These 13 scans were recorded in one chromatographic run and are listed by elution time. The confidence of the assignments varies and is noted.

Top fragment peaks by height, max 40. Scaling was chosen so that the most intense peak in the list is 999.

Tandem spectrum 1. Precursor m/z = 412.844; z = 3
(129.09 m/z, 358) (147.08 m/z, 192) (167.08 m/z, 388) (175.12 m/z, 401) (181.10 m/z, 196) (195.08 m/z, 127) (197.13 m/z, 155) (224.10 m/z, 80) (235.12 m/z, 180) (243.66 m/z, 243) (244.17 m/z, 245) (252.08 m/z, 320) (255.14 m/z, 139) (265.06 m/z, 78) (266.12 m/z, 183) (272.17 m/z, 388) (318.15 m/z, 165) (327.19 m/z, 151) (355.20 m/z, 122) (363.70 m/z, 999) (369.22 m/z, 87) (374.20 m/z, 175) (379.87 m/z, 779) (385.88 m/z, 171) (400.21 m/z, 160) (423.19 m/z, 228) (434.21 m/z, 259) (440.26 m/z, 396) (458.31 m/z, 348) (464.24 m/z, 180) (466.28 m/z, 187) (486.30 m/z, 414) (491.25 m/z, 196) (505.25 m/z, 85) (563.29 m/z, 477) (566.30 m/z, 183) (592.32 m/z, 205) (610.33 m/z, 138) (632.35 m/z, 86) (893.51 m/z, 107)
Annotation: [(175.12, "y1 +R"), (272.17, "y2 +P"), (440.26, "y4 +PA"), (423.19, "y7++ +HTS[Phospho]"), (255.14, "y2-NH3"), (610.33, "y6-H3PO4"), (374.20, "y7-H3PO4++"), (197.13, "b2-H3PO4")]
Potential peptides:
- IT[Phospho]PHTS[Phospho]PAPR (prob. 70%)
- IT[Phospho]PHT[Phospho]SPAPR (prob. 25%)
The doubt is over which residue is modified.

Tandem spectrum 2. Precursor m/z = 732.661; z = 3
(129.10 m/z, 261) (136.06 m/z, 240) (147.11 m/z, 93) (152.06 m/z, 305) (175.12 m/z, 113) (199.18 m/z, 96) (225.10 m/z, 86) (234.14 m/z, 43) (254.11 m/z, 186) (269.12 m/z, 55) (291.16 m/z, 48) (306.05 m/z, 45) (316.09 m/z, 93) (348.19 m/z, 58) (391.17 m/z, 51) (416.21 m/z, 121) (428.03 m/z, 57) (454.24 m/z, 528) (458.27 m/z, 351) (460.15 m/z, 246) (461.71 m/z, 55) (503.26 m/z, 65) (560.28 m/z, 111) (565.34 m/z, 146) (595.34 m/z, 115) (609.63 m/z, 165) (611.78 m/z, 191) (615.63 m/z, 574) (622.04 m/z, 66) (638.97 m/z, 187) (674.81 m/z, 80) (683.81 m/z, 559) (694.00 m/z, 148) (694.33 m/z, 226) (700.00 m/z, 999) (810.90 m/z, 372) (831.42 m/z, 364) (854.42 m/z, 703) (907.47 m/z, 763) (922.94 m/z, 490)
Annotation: [(147.11, "y1 +K"), (234.14, "y2 +S"), (291.16, "y3 +G"), (348.19, "y4 +G"), (831.42, "y9"), (416.21, "y9++"), (810.90, "y16++"), (854.42, "y17++ +S"), (922.94, "y18++ +H"), (615.63, "y18+++"), (129.10, "y1-H2O"), (254.11, "b3-H3PO4"), (391.17, "b4-H3PO4"), (461.71, "b9-H3PO4++"), (700.00, "p-H3PO4+++")]
Potential peptides:
- S[Phospho]PSHSSSNRPFTPPTSTGGSK (prob. 85%)
Chemical formula: C88H139N28O36P | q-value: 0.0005

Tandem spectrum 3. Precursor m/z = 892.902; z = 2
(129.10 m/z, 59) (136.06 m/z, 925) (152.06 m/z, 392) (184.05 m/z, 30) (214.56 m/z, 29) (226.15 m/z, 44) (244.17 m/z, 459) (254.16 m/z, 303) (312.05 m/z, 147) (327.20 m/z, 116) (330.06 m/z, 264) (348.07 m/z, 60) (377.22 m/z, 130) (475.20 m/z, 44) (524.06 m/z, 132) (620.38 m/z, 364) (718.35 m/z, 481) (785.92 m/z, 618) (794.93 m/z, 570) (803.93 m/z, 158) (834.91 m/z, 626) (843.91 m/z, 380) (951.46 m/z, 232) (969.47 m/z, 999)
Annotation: [(244.17, "y2 +PK"), (718.35, "y6"), (254.16, "b2 +RP"), (129.10, "y1-H2O"), (226.15, "y2-H2O"), (327.20, "y3-H3PO4"), (620.38, "y6-H3PO4"), (969.47, "b10-H3PO4"), (843.91, "p-H3PO4++"), (475.20, "int. PPVT[Phospho]")]
Potential peptides:
- RPGNSTVTSS[Phospho]PPVT[Phospho]PK (prob. 70%)
- RPGNSTVTS[Phospho]SPPVT[Phospho]PK (prob. 5%)
The doubt is over which residue is modified.

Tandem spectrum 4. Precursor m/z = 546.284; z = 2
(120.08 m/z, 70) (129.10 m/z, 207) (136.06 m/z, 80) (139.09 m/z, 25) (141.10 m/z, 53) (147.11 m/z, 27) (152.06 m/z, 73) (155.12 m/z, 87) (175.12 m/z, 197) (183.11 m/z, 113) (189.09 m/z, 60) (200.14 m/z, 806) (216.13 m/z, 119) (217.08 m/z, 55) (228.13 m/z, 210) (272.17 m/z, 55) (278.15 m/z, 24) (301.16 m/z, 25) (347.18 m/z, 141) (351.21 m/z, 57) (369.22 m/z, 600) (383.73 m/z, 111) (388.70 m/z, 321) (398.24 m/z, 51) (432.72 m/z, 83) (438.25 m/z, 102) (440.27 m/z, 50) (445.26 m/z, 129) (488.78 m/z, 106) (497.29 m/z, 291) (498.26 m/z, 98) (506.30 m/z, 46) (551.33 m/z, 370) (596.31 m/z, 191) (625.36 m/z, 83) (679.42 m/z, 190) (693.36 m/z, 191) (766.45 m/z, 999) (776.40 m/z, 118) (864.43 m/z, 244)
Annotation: [(175.12, "y1 +R"), (272.17, "y2 +P"), (369.22, "y3 +P"), (864.43, "y7"), (432.72, "y7++"), (228.13, "b2 +NI"), (351.21, "y3-H2O"), (438.25, "y4-H3PO4"), (551.33, "y5-H3PO4"), (679.42, "y6-H3PO4"), (766.45, "y7-H3PO4"), (383.73, "y7-H3PO4++"), (440.27, "y8-H3PO4++"), (625.36, "b6-H3PO4"), (200.14, "a2"), (497.29, "p-H3PO4++"), (216.13, "int. SK")]
Potential peptides:
- NISKLS[Phospho]PPR (prob. 99%)
Chemical formula: C44H79N14O16P

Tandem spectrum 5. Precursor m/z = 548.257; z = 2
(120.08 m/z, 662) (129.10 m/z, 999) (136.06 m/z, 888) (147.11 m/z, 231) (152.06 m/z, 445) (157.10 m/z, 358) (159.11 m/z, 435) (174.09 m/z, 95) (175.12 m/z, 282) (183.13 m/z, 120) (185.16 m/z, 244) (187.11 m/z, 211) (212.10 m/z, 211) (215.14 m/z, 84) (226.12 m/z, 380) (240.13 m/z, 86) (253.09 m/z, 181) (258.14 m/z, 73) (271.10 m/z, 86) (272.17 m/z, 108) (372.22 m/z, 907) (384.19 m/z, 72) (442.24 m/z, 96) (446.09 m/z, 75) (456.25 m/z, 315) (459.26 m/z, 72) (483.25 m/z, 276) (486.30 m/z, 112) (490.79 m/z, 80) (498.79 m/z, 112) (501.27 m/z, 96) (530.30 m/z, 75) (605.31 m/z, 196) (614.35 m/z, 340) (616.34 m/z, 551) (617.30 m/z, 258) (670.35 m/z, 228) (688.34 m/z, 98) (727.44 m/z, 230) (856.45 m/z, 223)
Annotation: [(147.11, "y1 +K"), (372.22, "y3 +PQ"), (501.27, "y4 +E"), (614.35, "y5 +L"), (727.44, "y6 +L"), (129.10, "y1-H2O"), (258.14, "y2-NH3"), (483.25, "y4-H2O"), (442.24, "y8-H3PO4++"), (271.10, "b3-H3PO4"), (384.19, "b4-H3PO4")]
Potential peptides:
- NS[Phospho]SLLEPQK (prob. 70%)
- NSS[Phospho]LLEPQK (prob. 25%)
The doubt is over which residue is modified.

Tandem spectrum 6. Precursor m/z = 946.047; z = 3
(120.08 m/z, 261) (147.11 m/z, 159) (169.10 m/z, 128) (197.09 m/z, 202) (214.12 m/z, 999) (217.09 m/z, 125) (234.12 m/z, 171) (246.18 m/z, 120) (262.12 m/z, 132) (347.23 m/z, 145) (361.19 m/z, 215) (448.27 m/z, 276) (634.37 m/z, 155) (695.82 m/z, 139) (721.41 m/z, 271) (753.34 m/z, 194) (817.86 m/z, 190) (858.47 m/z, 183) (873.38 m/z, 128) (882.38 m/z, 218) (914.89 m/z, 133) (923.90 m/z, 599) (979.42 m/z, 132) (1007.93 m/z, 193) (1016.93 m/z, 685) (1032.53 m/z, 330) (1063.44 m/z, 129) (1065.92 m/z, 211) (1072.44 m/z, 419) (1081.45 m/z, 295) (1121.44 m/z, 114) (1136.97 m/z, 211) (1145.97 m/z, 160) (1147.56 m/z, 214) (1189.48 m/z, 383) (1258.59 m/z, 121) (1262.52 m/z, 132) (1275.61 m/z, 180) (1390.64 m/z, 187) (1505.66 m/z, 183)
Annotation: [(147.11, "y1 +K"), (246.18, "y2 +V"), (347.23, "y3 +T"), (448.27, "y4 +T"), (634.37, "y6 +SV"), (721.41, "y7 +S"), (858.47, "y8 +H"), (1032.53, "y10 +SS"), (1147.56, "y11 +D"), (1275.61, "y12 +Q"), (1390.64, "y13 +D"), (695.82, "y13++"), (1505.66, "y14 +D"), (753.34, "y14++"), (817.86, "y15++ +E"), (882.38, "y16++ +E"), (1065.92, "y19++ +GET[Phospho]"), (214.12, "b2 +VN"), (361.19, "b3 +F"), (1258.59, "y12-NH3"), (873.38, "y16-H2O++"), (923.90, "y17-H3PO4++"), (1016.93, "y19-H3PO4++"), (1081.45, "y20-H3PO4++"), (1121.44, "y20-H2O++"), (1145.97, "y21-H3PO4++"), (1189.48, "y22-H3PO4++"), (197.09, "b2-NH3"), (234.12, "int. NF-CO"), (262.12, "int. NF"), (120.08, "imm. F")]
Potential peptides:
- VNFSEEGET[Phospho]EEDDQDSSHSSVTTVK (prob. 99%)
Chemical formula: C111H171N30O55P | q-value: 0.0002

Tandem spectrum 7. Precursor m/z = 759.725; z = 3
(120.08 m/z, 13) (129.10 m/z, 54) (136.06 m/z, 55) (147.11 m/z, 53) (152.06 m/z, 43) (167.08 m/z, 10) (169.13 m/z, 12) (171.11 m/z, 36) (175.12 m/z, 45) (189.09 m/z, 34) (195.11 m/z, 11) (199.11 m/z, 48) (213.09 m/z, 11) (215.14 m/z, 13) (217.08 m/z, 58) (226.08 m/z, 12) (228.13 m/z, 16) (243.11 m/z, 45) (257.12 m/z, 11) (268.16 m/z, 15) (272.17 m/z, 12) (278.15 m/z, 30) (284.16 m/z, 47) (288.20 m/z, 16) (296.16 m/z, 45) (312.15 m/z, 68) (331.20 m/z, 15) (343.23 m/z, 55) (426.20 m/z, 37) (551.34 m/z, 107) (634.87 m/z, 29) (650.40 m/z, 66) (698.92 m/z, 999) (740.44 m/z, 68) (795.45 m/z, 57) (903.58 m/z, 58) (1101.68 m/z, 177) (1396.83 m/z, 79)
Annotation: [(147.11, "y1 +K"), (343.23, "y3 +PV"), (903.58, "y8"), (1101.68, "y10 +PT"), (551.34, "y10++"), (650.40, "y12++ +PT"), (1396.83, "y13 +P"), (698.92, "y13++"), (217.08, "b2 +SE"), (129.10, "y1-H2O"), (740.44, "y14-H3PO4++"), (312.15, "b3-H2O"), (426.20, "b4-H2O"), (189.09, "a2"), (171.11, "int. PT-CO"), (195.11, "int. PP"), (199.11, "int. PT"), (228.13, "int. IN"), (243.11, "int. NQ"), (257.12, "int. QQ"), (278.15, "int. PPT-H2O"), (296.16, "int. PPT")]
Potential peptides:
- SEINQQT[Phospho]PPTPTPRPPLPVK (prob. 85%)
Chemical formula: C98H162N27O33P | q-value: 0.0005

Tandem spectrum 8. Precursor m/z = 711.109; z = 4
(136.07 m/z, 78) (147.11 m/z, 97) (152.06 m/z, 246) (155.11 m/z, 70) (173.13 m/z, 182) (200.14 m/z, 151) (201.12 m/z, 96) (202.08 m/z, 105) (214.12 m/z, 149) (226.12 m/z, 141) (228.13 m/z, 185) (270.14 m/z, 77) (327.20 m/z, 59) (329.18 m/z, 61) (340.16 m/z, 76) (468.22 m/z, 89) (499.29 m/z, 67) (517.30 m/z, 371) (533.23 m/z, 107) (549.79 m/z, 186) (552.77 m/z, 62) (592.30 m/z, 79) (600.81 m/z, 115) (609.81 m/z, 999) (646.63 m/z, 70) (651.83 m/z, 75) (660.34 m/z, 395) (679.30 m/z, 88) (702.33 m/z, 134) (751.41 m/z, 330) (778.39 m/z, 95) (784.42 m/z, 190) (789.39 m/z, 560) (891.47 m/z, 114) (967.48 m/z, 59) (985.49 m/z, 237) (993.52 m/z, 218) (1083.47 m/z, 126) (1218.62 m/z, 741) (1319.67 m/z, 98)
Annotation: [(147.11, "y1 +K"), (517.30, "y5"), (751.41, "y7 +PH"), (993.52, "y9 +NQ"), (1218.62, "y11 +PQ"), (609.81, "y11++"), (1319.67, "y12 +T"), (660.34, "y12++"), (201.12, "b2 +SI"), (1083.47, "b10"), (499.29, "y5-H2O"), (552.77, "y10-NH3++"), (600.81, "y11-H2O++"), (651.83, "y12-NH3++"), (270.14, "b3-H3PO4"), (784.42, "b8-H3PO4"), (985.49, "b10-H3PO4"), (533.23, "b10-H2O++"), (549.79, "b11-H3PO4++"), (173.13, "a2"), (200.14, "int. NI-CO"), (202.08, "int. SN"), (214.12, "int. VN"), (226.12, "int. PQ"), (228.13, "int. NI"), (327.20, "int. NIV"), (329.18, "int. NLT"), (340.16, "int. PQN"), (468.22, "int. PQNQ"), (702.33, "int. PQNQPH")]
Potential peptides:
- SIS[Phospho]KDSLASNIVNLTPQNQPHPTATK (prob. 45%)
- SISKDS[Phospho]LASNIVNLTPQNQPHPTATK (prob. 30%)
- S[Phospho]ISKDSLASNIVNLTPQNQPHPTATK (prob. 10%)
The doubt is over which residue is modified.

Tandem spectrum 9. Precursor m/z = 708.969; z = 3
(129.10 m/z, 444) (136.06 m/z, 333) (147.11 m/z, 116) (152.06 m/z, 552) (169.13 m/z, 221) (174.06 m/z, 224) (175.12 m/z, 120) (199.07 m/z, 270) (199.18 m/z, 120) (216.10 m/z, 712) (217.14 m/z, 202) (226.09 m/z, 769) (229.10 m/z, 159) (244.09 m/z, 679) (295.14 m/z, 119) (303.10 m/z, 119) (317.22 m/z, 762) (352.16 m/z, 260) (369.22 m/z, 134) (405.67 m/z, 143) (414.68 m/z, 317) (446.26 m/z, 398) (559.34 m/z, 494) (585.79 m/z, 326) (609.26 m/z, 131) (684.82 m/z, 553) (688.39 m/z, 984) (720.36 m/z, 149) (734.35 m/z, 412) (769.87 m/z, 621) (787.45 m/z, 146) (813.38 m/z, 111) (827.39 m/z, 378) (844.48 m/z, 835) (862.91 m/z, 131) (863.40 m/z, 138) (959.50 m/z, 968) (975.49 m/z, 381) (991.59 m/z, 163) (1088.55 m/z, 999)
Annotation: [(147.11, "y1 +K"), (317.22, "y3 +GL"), (446.26, "y4 +E"), (559.34, "y5 +L"), (688.39, "y6 +E"), (787.45, "y7 +V"), (844.48, "y8 +G"), (959.50, "y9 +D"), (1088.55, "y10 +E"), (244.09, "b2 +NE"), (129.10, "y1-H2O"), (720.36, "y14-H3PO4++"), (216.10, "a2")]
Potential peptides:
- NENTEGS[Phospho]PQEDGVELEGLK (prob. 95%)
Chemical formula: C83H134N23O40P

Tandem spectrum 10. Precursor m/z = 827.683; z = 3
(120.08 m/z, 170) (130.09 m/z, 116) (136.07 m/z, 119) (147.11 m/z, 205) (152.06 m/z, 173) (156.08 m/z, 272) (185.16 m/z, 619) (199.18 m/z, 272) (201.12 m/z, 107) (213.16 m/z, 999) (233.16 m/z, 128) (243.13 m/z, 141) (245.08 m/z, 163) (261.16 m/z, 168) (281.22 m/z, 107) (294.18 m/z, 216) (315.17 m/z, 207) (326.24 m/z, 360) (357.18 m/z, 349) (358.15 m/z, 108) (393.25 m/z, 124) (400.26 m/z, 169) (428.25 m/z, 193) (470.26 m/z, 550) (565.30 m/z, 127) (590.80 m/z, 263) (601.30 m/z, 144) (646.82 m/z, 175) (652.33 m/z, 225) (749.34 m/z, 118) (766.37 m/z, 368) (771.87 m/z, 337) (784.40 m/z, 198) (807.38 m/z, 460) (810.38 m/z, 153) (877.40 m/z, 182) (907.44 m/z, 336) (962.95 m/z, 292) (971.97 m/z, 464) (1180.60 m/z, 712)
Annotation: [(147.11, "y1 +K"), (294.18, "y2 +F"), (393.25, "y3 +V"), (565.30, "y5 +GD"), (652.33, "y6 +S"), (766.37, "y7 +N"), (201.12, "b2 +VT"), (315.17, "b3 +N"), (428.25, "b4 +I"), (130.09, "y1-NH3"), (749.34, "y7-NH3"), (877.40, "y8-NH3"), (400.26, "a4"), (120.08, "imm. F")]
Potential peptides:
- VTNIIS[Phospho]FDDEEDEQNSGDVFK (prob. 90%)
Chemical formula: C102H154N25O45P | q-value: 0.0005

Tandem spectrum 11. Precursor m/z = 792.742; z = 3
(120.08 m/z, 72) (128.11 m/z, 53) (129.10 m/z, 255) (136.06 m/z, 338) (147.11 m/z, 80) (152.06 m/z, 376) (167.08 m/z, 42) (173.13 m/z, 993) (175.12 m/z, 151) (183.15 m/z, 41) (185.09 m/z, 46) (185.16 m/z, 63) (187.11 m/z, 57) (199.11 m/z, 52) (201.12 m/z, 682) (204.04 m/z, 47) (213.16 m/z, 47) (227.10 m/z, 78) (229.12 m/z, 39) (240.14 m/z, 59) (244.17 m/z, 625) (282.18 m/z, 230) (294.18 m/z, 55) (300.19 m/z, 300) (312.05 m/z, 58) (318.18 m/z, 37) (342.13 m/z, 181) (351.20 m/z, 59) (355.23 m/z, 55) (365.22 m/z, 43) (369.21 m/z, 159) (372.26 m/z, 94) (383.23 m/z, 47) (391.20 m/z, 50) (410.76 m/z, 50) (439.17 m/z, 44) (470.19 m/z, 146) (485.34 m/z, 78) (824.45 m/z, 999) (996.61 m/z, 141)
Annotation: [(147.11, "y1 +K"), (244.17, "y2 +P"), (372.26, "y3 +K"), (485.34, "y4 +L"), (996.61, "y9"), (201.12, "b2 +SI"), (300.19, "b3 +V"), (129.10, "y1-H2O"), (824.45, "y15-H3PO4++"), (282.18, "b3-H2O"), (369.21, "b4-H2O"), (173.13, "a2"), (185.16, "int. IV-CO"), (187.11, "int. VS"), (199.11, "int. PE-CO"), (213.16, "int. IV"), (227.10, "int. PE"), (229.12, "int. EV"), (342.13, "int. PED"), (470.19, "int. PEDQ")]
Potential peptides:
- SIVSLMPEDQIS[Phospho]PVSEVLKPK (prob. 90%)
Chemical formula: C102H175N24O36PS

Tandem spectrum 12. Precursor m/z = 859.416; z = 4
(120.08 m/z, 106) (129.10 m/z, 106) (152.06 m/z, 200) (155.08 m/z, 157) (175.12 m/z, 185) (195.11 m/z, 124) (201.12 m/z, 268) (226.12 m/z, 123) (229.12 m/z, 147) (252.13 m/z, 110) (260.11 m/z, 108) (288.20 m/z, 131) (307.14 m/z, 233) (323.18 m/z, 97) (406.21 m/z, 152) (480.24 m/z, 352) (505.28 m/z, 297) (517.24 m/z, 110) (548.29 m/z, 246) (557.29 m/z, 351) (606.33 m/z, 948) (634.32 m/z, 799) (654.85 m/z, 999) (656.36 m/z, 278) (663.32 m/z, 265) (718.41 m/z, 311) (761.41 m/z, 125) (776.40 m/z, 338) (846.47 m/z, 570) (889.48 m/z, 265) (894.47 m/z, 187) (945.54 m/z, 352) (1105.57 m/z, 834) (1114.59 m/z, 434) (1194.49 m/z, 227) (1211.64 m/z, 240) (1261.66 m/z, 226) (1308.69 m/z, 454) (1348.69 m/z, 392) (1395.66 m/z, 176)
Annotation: [(307.14, "y2 +C[Carbamidomethyl]K"), (548.29, "y4 +IQ"), (663.32, "y5 +D"), (776.40, "y6 +L"), (889.48, "y7 +L"), (1114.59, "y9 +PQ"), (1211.64, "y10 +P"), (606.33, "y10++"), (1308.69, "y11 +P"), (654.85, "y11++"), (894.47, "y16++"), (229.12, "b2 +DI"), (1194.49, "b10"), (129.10, "y1-H2O"), (1395.66, "b13-H3PO4"), (201.12, "a2"), (155.08, "int. PG"), (195.11, "int. PP"), (226.12, "int. PQ"), (252.13, "int. PGP"), (406.21, "int. PGPPG"), (480.24, "int. PPGVE"), (505.28, "int. PGPPGV")]
Potential peptides:
- DIS[Phospho]PEKSELDLGEPGPPGVEPPPQLLDIQC[Carbamidomethyl]K (prob. 65%)
- DISPEKS[Phospho]ELDLGEPGPPGVEPPPQLLDIQC[Carbamidomethyl]K (prob. 20%)
The doubt is over which residue is modified.

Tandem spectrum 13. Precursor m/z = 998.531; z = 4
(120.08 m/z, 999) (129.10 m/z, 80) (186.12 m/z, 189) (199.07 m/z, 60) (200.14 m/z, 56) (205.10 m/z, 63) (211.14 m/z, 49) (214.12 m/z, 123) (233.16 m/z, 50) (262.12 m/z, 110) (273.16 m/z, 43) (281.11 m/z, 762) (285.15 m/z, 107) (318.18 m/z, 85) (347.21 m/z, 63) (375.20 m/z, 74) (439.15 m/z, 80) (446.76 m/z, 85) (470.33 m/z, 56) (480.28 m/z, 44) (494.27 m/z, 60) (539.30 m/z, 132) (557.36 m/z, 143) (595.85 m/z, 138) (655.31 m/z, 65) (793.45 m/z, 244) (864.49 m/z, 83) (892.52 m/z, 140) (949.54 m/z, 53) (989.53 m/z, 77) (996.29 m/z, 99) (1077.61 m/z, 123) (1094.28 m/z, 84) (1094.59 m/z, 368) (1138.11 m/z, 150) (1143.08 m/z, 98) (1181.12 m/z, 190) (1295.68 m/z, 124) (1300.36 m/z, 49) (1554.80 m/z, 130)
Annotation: [(470.33, "y4"), (557.36, "y5 +S"), (1554.80, "y14"), (214.12, "b2 +NV"), (285.15, "b3 +A"), (793.45, "b8"), (892.52, "b9 +V"), (446.76, "b9++"), (949.54, "b10 +G"), (1077.61, "b11 +Q"), (539.30, "b11++"), (595.85, "b12++ +L"), (129.10, "y1-H2O"), (989.53, "y18-H3PO4++"), (1094.59, "y20-H3PO4++"), (1138.11, "y21-H3PO4++"), (1295.68, "y24-H3PO4++"), (480.28, "int. PSPVV")]
Potential peptides:
- NVAKPSPVVGQLIDLSSPLIQLS[Phospho]PEADKENVDSPLLK (prob. 85%)
Chemical formula: C174H293N44O60P

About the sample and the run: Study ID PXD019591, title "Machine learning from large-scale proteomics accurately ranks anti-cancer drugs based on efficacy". Sample origin: Homo sapiens. Recorded for this sample: material: cancer cell line. Cleavage enzyme: trypsin. Spectra from Q Exactive Plus.